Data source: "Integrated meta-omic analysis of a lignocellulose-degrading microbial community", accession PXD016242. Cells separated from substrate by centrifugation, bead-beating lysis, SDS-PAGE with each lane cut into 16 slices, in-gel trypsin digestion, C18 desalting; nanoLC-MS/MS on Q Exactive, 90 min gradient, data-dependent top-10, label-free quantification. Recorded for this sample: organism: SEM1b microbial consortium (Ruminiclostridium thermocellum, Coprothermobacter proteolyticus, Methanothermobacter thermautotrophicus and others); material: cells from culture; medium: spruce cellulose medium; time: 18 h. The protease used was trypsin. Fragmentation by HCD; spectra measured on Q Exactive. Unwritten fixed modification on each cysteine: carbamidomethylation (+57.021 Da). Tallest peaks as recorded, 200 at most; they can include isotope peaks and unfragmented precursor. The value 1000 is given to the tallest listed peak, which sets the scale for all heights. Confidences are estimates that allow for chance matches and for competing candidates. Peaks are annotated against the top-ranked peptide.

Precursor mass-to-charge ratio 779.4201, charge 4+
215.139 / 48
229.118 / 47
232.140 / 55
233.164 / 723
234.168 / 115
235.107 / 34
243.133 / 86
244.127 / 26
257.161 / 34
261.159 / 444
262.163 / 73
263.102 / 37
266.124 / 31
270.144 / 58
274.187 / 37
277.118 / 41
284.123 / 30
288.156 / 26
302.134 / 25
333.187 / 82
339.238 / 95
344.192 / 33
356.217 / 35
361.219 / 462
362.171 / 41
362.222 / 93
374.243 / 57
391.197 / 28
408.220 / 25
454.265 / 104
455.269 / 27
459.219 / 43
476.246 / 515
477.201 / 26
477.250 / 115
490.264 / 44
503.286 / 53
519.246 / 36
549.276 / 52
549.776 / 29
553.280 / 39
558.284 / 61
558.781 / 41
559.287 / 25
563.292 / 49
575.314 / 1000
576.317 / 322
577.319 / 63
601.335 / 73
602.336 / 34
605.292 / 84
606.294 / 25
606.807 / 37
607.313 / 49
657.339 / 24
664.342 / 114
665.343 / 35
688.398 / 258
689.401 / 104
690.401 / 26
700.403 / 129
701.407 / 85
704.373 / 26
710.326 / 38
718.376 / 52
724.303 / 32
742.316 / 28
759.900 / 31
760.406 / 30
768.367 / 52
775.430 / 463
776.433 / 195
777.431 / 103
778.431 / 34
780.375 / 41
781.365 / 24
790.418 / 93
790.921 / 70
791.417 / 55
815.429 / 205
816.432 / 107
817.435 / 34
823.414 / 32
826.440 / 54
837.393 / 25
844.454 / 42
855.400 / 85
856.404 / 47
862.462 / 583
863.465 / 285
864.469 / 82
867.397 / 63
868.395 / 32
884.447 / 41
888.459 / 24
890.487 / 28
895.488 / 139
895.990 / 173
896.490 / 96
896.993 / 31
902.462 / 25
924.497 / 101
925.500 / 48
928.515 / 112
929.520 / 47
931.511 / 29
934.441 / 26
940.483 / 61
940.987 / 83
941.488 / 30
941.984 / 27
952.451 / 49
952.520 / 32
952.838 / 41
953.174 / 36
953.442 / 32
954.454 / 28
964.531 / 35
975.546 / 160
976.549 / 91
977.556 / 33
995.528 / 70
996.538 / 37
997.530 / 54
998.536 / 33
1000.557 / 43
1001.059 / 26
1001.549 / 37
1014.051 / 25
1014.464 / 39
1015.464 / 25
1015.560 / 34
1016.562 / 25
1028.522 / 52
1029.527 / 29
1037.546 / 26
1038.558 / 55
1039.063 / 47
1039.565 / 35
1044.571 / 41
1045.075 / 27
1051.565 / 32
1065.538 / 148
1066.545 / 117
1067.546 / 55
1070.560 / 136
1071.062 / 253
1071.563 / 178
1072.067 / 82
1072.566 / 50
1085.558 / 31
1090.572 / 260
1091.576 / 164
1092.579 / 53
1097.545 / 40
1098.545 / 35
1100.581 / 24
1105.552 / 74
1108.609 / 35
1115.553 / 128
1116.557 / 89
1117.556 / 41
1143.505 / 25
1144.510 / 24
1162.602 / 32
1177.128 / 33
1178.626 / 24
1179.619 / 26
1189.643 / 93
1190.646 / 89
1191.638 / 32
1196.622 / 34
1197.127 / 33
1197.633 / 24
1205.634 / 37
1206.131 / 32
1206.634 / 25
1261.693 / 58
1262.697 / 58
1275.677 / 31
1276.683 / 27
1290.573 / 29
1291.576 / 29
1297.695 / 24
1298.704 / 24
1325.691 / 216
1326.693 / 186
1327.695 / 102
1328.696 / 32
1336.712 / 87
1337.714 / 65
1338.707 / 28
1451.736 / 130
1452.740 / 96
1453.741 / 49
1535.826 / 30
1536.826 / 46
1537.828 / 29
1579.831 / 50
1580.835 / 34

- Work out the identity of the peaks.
  274.19  y2
361.22  y3
476.25  y4
575.31  y5
688.40  y6
775.43  y7
862.46  y8
975.55  y9
1090.57  y10
1189.64  y11
1336.71  y12
1451.74  y13
1579.83  y14
790.42  y14++
895.49  y16++
1000.56  y18++
261.16  b2
374.24  b3
503.29  b4
1028.52  b8
1115.55  b9
558.28  b9++
606.81  b10++
1325.69  b11
1535.83  b13
1070.56  b18++
257.16  y2-NH3
344.19  y3-NH3
459.22  y4-NH3
844.45  y8-H2O
1297.70  y23-H2O++
964.53  b8-CH4SO
1097.55  b9-H2O
549.28  b9-H2O++
1261.69  b11-CH4SO
759.90  b13-NH3++
233.16  a2
215.14  int. IE-CO
229.12  int. DI
235.11  int. DF-CO
243.13  int. IE
244.13  int. KD
263.10  int. DF
266.12  int. HQ
270.14  int. ISS-H2O
284.12  int. VDS-H2O
288.16  int. ISS
302.13  int. VDS
339.24  int. PIK
356.22  int. LIE
362.17  int. DFV
391.20  int. KDF
454.27  int. PIKD
477.20  int. DFVD
490.26  int. KDFV
601.34  int. PIKDF
700.40  int. PIKDFV
234.17  a2 isotope
262.16  b2 isotope
362.22  y3 isotope
455.27  int. PIKD isotope
477.25  y4 isotope
549.78  b9-H2O++ isotope
558.78  b9++ isotope
559.29  b9++ 2nd isotope
576.32  y5 isotope
577.32  y5 2nd isotope
602.34  int. PIKDF isotope
607.31  b10++ isotope
689.40  y6 isotope
690.40  y6 2nd isotope
701.41  int. PIKDFV isotope
760.41  b13-NH3++ isotope
776.43  y7 isotope
777.43  y7 2nd isotope
778.43  y7 3rd isotope
790.92  y14++ isotope
791.42  y14++ 2nd isotope
863.47  y8 isotope
864.47  y8 2nd isotope
895.99  y16++ isotope
896.49  y16++ 2nd isotope
896.99  y16++ 3rd isotope
976.55  y9 isotope
977.56  y9 2nd isotope
1001.06  y18++ isotope
1029.53  b8 isotope
1071.06  b18++ isotope
1071.56  b18++ 2nd isotope
1072.07  b18++ 3rd isotope
1091.58  y10 isotope
1092.58  y10 2nd isotope
1098.55  b9-H2O isotope
1116.56  b9 isotope
1117.56  b9 2nd isotope
1190.65  y11 isotope
1262.70  b11-CH4SO isotope
1326.69  b11 isotope
1327.70  b11 2nd isotope
1328.70  b11 3rd isotope
1337.71  y12 isotope
1338.71  y12 2nd isotope
1452.74  y13 isotope
1453.74  y13 2nd isotope
1536.83  b13 isotope
1537.83  b13 2nd isotope
1580.84  y14 isotope

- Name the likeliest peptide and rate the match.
  1. FLIELM[+15.9949]HQSPIPIKDFVDISSIVDSVR (99%)

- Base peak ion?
  The peak at m/z 575.314 comes from y5, that is, the last 5 residues (VDSVR), charge 1+.

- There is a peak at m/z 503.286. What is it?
  The annotation at m/z 503.286 is b4, which stands for the first 4 residues (FLIE), charge 1+.

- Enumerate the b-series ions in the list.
  b2, b3, b4, b8, b9, b10, b11, b13 and b18.

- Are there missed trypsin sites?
  No cut occurred after K14, so the count is 1.